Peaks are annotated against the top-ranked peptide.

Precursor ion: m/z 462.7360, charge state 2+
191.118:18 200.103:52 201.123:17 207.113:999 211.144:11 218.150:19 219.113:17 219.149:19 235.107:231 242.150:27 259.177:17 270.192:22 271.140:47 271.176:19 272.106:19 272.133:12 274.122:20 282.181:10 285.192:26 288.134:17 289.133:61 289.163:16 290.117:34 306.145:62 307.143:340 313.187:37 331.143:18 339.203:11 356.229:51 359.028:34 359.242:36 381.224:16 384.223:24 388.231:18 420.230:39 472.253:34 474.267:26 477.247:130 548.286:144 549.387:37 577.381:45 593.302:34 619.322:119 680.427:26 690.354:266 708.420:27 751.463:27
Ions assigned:
| m/z | ion |
|---|---|
| 307.143 | y(2) |
| 420.230 | y(3) |
| 477.247 | y(4) |
| 548.286 | y(5) |
| 619.322 | y(6) |
| 690.354 | y(7) |
| 235.107 | b(2) |
| 306.145 | b(3) |
| 289.133 | y(2)-H2O |
| 290.117 | y(2)-NH3 |
| 288.134 | b(3)-H2O |
| 207.113 | a(2) |
| 191.118 | FA-CO internal |
| 200.103 | AAG internal |
| 219.113 | FA internal |
| 242.150 | AGL internal |
| 271.140 | AAAG internal |
| 274.122 | LC[+57.0215] internal |
| 313.187 | AAGL internal |
| 331.143 | GLC[+57.0215] internal |
Peptide call: SFAAAGLC[+57.0215]K [99%]
Mods: carbamidomethylation on C8
Calculated monoisotopic mass: 923.4535 Da
Precursor error: +4.3 ppm
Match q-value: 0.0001

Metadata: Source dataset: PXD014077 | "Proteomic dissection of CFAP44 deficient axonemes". The sample is from Leishmania mexicana MHOM/GT/2001/U1103. Recorded for this sample: strain: MHOM/GT/2001/U1103 Cas9 T7; material: flagellar skeletons (axonemes) of promastigotes; genotype: parental (Cas9 T7); extract: detergent- and salt-insoluble flagellar skeleton fraction. Protease for the digest: trypsin. MS instrument: Q Exactive | fragmentation: HCD.